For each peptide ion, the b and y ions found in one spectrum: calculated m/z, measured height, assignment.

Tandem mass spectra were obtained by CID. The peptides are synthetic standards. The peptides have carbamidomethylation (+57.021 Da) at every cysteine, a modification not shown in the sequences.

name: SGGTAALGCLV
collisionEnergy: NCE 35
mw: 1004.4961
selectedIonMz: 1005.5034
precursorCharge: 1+
idx;mass;relative abundance [%];assignment
1;445.204;4;b6
2;448.222;1;y4
3;558.288;11;b7
4;561.307;19;y5
5;615.310;7;b8
6;632.344;16;y6
7;703.381;5;y7
8;775.340;27;b9
9;804.428;3;y8
10;861.450;9;y9
11;888.424;100;b10
12;918.471;4;y10

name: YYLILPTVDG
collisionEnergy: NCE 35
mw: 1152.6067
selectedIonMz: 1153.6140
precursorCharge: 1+
idx;mass;relative abundance [%];assignment
1;440.218;10;b3
2;488.235;91;y5
3;553.302;25;b4
4;601.319;34;y6
5;666.386;44;b5
6;714.403;9;y7
7;763.439;5;b6
8;827.487;5;y8
9;864.487;8;b7
10;963.555;100;b8
11;1078.582;32;b9

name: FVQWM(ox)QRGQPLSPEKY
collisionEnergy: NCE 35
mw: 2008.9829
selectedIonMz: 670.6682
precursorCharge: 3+
idx;mass;relative abundance [%];assignment
1;220.113;1;y3++
2;247.144;6;b2
3;310.176;1;y2
4;375.203;8;b3
5;417.224;10;y7++
6;496.742;5;b7++
7;525.253;4;b8++
8;536.271;9;y4
9;561.282;3;b4
10;587.814;5;y10++
11;589.282;56;b9++
12;623.304;13;y5
13;637.809;3;b10++
14;651.844;5;y11++
15;694.351;8;b11++
16;708.317;3;b5
17;725.361;11;y12++
18;736.388;2;y6
19;737.867;14;b12++
20;786.393;4;b13++
21;818.401;62;y13++
22;833.440;33;y7
23;836.376;3;b6
24;850.914;7;b14++
25;882.430;100;y14++
26;914.962;4;b15++
27;931.965;4;y15++
28;1018.520;3;y9
29;1177.557;7;b9

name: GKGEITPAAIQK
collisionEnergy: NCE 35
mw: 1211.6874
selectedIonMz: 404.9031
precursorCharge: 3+
idx;mass;relative abundance [%];assignment
1;293.663;39;b6++
2;314.195;100;y6++
3;342.190;1;b7++
4;364.719;4;y7++
5;377.708;3;b8++
6;388.255;3;y3
7;413.227;2;b9++
8;459.293;4;y4
9;485.272;4;b5
10;530.330;3;y5
11;533.798;1;b11++
12;586.320;35;b6
13;627.382;37;y6

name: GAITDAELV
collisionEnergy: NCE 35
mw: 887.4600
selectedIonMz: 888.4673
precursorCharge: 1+
idx;mass;relative abundance [%];assignment
1;458.225;2;b5
2;529.262;4;b6
3;546.277;1;y5
4;647.325;4;y6
5;658.304;33;b7
6;771.388;100;b8

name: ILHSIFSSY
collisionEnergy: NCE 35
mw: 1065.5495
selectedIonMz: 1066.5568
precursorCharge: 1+
idx;mass;relative abundance [%];assignment
1;364.234;19;b3
2;451.266;26;b4
3;503.214;2;y4
4;564.350;56;b5
5;616.298;2;y5
6;703.330;4;y6
7;711.419;100;b6
8;798.451;60;b7
9;840.389;78;y7
10;885.483;75;b8
11;953.473;4;y8

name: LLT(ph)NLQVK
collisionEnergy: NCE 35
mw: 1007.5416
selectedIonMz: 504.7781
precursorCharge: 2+
idx;mass;relative abundance [%];assignment
1;147.113;5;y1
2;227.175;35;b2
3;246.181;20;y2
4;374.240;23;y3
5;408.189;20;b3
6;448.236;13;y7++
7;487.324;23;y4
8;522.232;2;b4
9;601.367;39;y5
10;635.316;6;b5
11;763.375;8;b6
12;782.381;100;y6
13;862.443;7;b7
14;895.465;10;y7

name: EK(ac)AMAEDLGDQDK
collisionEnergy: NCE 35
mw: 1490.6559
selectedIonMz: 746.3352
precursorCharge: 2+
idx;mass;relative abundance [%];assignment
1;262.140;3;y2
2;300.155;6;b2
3;371.193;9;b3
4;390.198;4;y3
5;502.233;4;b4
6;505.225;11;y4
7;561.243;2;y10++
8;562.247;51;y5
9;573.270;5;b5
10;596.761;3;y11++
11;675.331;21;y6
12;681.814;2;y12++
13;702.313;6;b6
14;790.358;53;y7
15;817.340;4;b7
16;919.400;61;y8
17;930.424;7;b8
18;987.445;3;b9
19;990.437;100;y9
20;1102.472;3;b10
21;1121.478;45;y10
22;1192.515;55;y11
23;1230.531;2;b11
24;1345.558;3;b12

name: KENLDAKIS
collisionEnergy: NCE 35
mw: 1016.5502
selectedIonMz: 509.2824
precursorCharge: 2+
idx;mass;relative abundance [%];assignment
1;219.134;13;y2
2;258.145;1;b2
3;347.229;3;y3
4;372.188;3;b3
5;400.219;11;b7++
6;418.266;22;y4
7;456.761;100;b8++
8;485.272;5;b4
9;533.293;3;y5
10;600.299;31;b5
11;646.377;2;y6
12;671.336;17;b6
13;760.420;7;y7
14;799.431;54;b7
15;889.463;11;y8

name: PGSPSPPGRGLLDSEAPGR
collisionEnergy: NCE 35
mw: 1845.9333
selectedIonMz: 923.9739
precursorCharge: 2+
idx;mass;relative abundance [%];assignment
1;329.193;4;y3
2;400.230;24;y4
3;614.326;1;y12++
4;616.305;68;y6
5;677.325;1;b8
6;711.378;8;y14++
7;731.332;5;y7
8;754.894;2;y15++
9;759.881;4;b16++
10;803.421;5;y16++
11;808.407;4;b17++
12;833.426;7;b9
13;836.918;2;b18++
14;844.416;2;y8
15;846.937;5;y17++
16;875.448;3;y18++
17;890.448;6;b10
18;1003.532;1;b11
19;1014.521;8;y10
20;1116.616;3;b12
21;1170.623;2;y11
22;1231.643;100;b13
23;1318.675;2;b14
24;1324.697;1;y13
25;1421.750;1;y14
26;1447.718;22;b15
27;1518.755;11;b16
28;1672.829;4;b18

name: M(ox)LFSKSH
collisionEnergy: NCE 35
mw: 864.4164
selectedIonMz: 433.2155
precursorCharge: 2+
idx;mass;relative abundance [%];assignment
1;156.077;16;y1
2;243.109;11;y2
3;261.127;31;b2
4;303.156;7;y5++
5;312.165;2;b5++
6;355.681;7;b6++
7;359.698;4;y6++
8;371.204;9;y3
9;408.195;27;b3
10;458.236;33;y4
11;495.227;4;b4
12;605.304;100;y5
13;623.322;3;b5
14;710.354;18;b6
15;718.388;8;y6